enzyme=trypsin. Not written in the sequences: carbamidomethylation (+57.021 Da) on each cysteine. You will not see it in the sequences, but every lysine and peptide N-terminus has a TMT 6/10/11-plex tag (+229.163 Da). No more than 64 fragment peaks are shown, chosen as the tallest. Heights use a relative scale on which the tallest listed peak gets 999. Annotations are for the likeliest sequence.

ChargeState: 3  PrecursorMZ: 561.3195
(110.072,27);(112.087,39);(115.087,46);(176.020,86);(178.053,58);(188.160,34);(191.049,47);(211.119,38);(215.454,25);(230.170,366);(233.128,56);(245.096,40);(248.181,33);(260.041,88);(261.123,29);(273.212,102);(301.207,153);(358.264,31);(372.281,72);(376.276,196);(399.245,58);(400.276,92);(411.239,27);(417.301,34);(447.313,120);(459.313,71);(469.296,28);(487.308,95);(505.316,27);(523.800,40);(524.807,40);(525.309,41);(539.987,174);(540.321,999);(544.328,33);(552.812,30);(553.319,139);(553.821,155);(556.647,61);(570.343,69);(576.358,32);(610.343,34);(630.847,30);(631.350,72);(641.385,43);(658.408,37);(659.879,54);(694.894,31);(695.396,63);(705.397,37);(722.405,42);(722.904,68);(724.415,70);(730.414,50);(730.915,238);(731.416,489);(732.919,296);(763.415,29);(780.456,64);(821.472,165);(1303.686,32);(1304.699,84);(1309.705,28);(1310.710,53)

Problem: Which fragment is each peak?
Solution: imm(R-NH3) = 112.087, intact tag = 230.170, a1 = 273.212, b1 = 301.207, y1-H2O = 358.264, a2 = 372.281, y1 = 376.276, b2 = 400.276, y5 2+ = 411.239, y2 = 447.313, a3 = 459.313, b3-H2O = 469.296, b3 = 487.308, y7 2+ = 524.807, y7 2+ iso1 = 525.309, parent-CH4SO 3+ = 539.987, y3-NH3 = 544.328, b4-CH4SO = 570.343, b5-CH4SO = 641.385, y4 = 724.415, y5 = 821.472

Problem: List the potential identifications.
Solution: AVSM[+15.9949]ARPYNAK
Chance of being right: 0.99

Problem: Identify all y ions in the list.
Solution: y1, y2, y4, y5 and y7.

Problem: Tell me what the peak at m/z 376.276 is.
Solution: The ion y1 accounts for m/z 376.276: the last residue (K), charge 1+.

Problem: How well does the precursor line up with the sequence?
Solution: Taking 561.3202 as the calculated m/z, the error equals -1.2 ppm.

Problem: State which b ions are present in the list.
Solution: b1, b2 and b3.